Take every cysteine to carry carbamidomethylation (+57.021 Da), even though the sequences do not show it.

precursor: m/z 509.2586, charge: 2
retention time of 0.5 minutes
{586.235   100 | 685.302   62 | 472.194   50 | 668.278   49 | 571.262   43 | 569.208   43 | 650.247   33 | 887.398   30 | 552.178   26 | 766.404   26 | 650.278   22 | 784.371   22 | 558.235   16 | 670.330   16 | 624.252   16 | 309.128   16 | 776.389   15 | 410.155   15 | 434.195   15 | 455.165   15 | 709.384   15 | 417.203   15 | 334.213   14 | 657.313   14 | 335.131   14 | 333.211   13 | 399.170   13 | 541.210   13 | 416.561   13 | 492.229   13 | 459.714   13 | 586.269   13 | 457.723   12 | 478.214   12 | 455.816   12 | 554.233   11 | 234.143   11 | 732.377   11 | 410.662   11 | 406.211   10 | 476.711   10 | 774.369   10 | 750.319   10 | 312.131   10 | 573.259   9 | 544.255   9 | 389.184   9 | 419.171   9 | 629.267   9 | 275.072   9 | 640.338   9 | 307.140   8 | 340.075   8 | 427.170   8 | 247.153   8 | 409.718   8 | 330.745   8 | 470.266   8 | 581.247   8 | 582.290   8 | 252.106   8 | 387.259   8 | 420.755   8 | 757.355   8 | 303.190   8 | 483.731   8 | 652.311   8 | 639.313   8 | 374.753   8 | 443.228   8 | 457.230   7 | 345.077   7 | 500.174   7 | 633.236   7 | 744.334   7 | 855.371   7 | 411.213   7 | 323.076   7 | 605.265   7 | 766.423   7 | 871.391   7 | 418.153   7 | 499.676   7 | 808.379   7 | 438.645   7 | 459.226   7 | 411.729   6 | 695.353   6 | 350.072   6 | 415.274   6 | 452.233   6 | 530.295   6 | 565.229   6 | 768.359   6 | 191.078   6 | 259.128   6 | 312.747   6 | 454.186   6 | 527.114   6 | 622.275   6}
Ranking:
  NHGYNVVSK (confidence 99%)
Intensity explained: 36% | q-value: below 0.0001 | Protein match: alpha-glucosidase (LOC113068422, A0A6P6MKX0) | Observed mass: 1016.503 Da | Residues the ladder does not order: none
Peak annotations: 234.143 y2+, 252.106 b2+, 309.128 b3+, 333.211 y3+, 335.131 int(GYN), 443.228 y8-H2O++, 452.233 y8++, 454.186 b4-H2O+, 455.165 b4-NH3+, 472.194 b4+, 558.235 a5+, 569.208 b5-NH3+, 586.235 b5+, 668.278 b6-NH3+, 685.302 b6+, 709.384 y6+, 766.404 y7+, 784.371 b7+, 871.391 b8+

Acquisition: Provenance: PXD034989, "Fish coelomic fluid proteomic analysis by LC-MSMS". Enzyme used for proteolysis: trypsin. Spectra were acquired on timsTOF Pro.